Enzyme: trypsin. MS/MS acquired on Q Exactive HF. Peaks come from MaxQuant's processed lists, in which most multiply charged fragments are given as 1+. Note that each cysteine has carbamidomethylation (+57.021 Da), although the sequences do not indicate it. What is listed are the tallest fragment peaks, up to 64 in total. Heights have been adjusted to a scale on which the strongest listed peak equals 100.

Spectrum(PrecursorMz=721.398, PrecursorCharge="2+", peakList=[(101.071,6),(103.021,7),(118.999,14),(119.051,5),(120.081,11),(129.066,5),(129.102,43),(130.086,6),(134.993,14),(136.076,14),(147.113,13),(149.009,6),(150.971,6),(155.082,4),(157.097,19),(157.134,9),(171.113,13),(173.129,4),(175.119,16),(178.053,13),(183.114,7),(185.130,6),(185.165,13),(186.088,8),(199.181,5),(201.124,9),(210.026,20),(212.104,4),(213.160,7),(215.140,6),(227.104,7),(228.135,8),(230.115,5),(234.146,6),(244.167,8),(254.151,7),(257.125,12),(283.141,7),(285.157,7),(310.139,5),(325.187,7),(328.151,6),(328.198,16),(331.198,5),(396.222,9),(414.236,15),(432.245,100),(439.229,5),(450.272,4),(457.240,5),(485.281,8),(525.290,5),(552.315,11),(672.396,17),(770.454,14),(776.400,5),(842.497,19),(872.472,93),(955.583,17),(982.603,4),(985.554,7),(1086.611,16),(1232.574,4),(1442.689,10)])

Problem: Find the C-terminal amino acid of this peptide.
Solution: Lysine (K)

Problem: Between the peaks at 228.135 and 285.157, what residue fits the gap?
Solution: Taking the difference yields 57.022, in agreement with glycine (G), residue mass 57.021.

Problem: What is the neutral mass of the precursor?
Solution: Subtract 1.00728 from the m/z and multiply the result by 2: 1440.781 Da.

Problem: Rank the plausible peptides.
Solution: GVAGATLPETIPTSK (99%)

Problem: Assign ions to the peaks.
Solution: 147.113 is y1, 234.146 is y2, 432.245 is y4, 872.472 is y8, 985.554 is y9, 1086.611 is y10, 157.097 is b2, 228.135 is b3, 285.157 is b4, 457.240 is b6, 130.086 is y1-17, 414.236 is y4-18, 439.229 is b6-18, 552.315 is b7-18, 129.102 is a2, 101.071 is AG-28 internal, 129.066 is AG internal, 171.113 is VA internal, 212.104 is GAT-18 internal, 215.140 is TL internal, 227.104 is PE internal, 230.115 is GAT internal, 310.139 is PET-18 internal, 328.151 is PET internal

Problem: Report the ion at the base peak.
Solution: Ion y4 is the peak at m/z 432.245: the last 4 residues (PTSK), charge 1+.

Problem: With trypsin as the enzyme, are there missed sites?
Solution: No missed cleavages.